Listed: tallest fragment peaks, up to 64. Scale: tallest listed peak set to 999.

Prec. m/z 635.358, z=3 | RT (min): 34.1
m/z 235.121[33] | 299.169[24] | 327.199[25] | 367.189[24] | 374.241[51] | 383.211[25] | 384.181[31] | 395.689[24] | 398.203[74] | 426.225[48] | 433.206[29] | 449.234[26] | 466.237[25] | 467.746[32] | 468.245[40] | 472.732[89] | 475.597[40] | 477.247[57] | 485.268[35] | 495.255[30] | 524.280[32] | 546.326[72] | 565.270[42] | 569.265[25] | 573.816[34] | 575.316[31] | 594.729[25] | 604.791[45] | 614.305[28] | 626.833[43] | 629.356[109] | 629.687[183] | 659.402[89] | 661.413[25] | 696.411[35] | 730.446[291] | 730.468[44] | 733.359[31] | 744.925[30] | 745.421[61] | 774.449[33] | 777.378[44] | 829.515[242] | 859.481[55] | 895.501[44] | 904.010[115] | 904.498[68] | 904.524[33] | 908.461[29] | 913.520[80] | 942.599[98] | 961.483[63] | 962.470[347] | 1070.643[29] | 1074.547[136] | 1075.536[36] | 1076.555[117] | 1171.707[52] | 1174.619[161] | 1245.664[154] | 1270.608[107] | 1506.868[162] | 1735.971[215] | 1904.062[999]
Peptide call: PAGATPHTTQIVALTAGAVK
Confidence: very strong
Not ruled out: none
Elemental formula: C84H142N24O26 | Matched intensity: 74% | Bonds covered: 12 of 19 | From protein: Aminoacyl-histidine dipeptidase (CCNA_03127, A0A0H3CE08) | Protein positions: 344-363 | Organism: Caulobacter vibrioides | Measured neutral mass: 1903.052 Da
Peak labels: 235.121 -> internal PH | 299.169 -> internal AGAV | 367.189 -> b8^2 | 374.241 -> y4 | 398.203 -> b5 | 472.732 -> b10-H2O^2 | 477.247 -> b6-H2O | 495.255 -> b6 | 546.326 -> y6 | 565.270 -> internal PHTTQ | 614.305 -> b7-H2O | 629.356 -> parent-H2O^3 | 629.687 -> parent-NH3^3 | 659.402 -> y7 | 696.411 -> y14-H2O^2 | 730.446 -> y8 | 733.359 -> b8 | 744.925 -> y15-H2O^2 | 745.421 -> y15-NH3^2 | 829.515 -> y9 | 859.481 -> y18-H2O^2 | 895.501 -> y19-NH3^2 | 904.010 -> y19^2 | 942.599 -> y10 | 962.470 -> b10 | 1070.643 -> y11 | 1171.707 -> y12 | 1174.619 -> b12 | 1245.664 -> b13 | 1506.868 -> y15 | 1735.971 -> y18 | 1904.062 -> parent

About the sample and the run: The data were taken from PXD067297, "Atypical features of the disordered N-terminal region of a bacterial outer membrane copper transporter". Taxonomy: Caulobacter vibrioides NA1000. The enzyme used for digestion was trypsin. Instrument of acquisition: timsTOF Pro.